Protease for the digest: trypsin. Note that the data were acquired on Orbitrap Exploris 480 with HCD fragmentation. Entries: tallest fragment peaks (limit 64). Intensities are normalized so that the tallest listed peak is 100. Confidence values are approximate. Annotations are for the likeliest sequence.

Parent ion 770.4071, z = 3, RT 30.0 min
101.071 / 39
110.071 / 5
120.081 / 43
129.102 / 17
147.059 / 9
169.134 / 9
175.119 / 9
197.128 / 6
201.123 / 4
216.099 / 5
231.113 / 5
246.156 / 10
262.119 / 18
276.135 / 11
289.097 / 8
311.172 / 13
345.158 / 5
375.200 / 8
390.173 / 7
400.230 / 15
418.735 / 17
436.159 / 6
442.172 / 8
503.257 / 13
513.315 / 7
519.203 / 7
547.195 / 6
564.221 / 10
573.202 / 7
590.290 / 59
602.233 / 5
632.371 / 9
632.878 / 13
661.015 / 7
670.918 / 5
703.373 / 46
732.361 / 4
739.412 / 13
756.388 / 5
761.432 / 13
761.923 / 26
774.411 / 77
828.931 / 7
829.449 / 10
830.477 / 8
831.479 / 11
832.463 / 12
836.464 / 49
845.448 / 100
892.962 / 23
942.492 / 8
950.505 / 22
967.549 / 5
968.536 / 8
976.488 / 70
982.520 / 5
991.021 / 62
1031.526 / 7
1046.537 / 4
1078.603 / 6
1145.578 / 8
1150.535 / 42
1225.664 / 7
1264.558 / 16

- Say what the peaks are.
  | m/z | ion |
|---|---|
| 991.021 | y(20)++ |
| 836.464 | y(8) |
| 120.081 | Imm-F |
| 101.071 | Imm-Q |
| 892.962 | y(18)++ |
| 950.505 | y(9) |
| 418.735 | y(8)++ |
| 400.230 | y(4) |
| 739.412 | y(7) |
| 311.172 | b(3)-H2O |
| 175.119 | y(1) |
| 942.492 | y(19)++ |
| 828.931 | y(16)++ |
| 513.315 | y(5) |
| 1225.664 | y(11) |
| 661.015 | y(20)+++ |
| 1078.603 | y(10) |
| 345.158 | int(AGCI) |
| 216.099 | int(GAS) |
| 1046.537 | y(21)-NH3++ |
| 201.123 | b(2) |

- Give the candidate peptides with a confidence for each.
  * LSQPVGASAGCIFKNPPEIPAGR - 99%